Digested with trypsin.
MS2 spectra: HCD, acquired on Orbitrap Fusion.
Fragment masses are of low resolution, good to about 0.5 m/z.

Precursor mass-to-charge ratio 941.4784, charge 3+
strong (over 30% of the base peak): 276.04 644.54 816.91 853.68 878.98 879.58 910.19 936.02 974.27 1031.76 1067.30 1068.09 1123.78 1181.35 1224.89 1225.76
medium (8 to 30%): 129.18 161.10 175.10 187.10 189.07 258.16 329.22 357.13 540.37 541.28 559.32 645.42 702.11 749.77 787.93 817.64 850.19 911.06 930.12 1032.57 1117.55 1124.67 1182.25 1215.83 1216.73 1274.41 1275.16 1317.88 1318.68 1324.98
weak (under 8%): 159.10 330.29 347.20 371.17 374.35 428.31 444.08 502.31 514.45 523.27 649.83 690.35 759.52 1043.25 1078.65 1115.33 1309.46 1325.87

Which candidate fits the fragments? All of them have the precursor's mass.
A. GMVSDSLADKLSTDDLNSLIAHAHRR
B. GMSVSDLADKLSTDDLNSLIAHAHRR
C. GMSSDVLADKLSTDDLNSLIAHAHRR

Selected: B, GMSVSDLADKLSTDDLNSLIAHAHRR. Count of matched b and y ions: 19 for A, 22 for B and 20 for C.

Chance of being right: 99%
Identified fragments: a2 = 161.10, y1 = 175.10, b2 = 189.07, b3-H2O = 258.16, b3 = 276.04, a4 = 347.20, b4-H2O = 357.13, y6^2 = 374.35, b5-H2O = 444.08, y14^3 = 540.37, b11^2 or b6-H2O = 559.32, y11^2 or b13-H2O^2 = 644.54, y17^3 = 649.83, b7 = 690.35, y12^2 or b14-H2O^2 = 702.11, y20^3 = 749.77, y21^3 = 787.93, y22^3 = 816.91, y23^3 = 850.19, y15^2 = 853.68, y24^3 = 878.98, y16^2 = 910.19, y17^2 = 974.27, y18^2 = 1031.76, y19^2 = 1067.30, b11 = 1117.55, y20^2 = 1123.78, y21^2 = 1181.35, y22-H2O^2 = 1215.83, y22^2 = 1224.89, y23^2 = 1274.41, y24^2 = 1317.88, b25^2 = 1324.98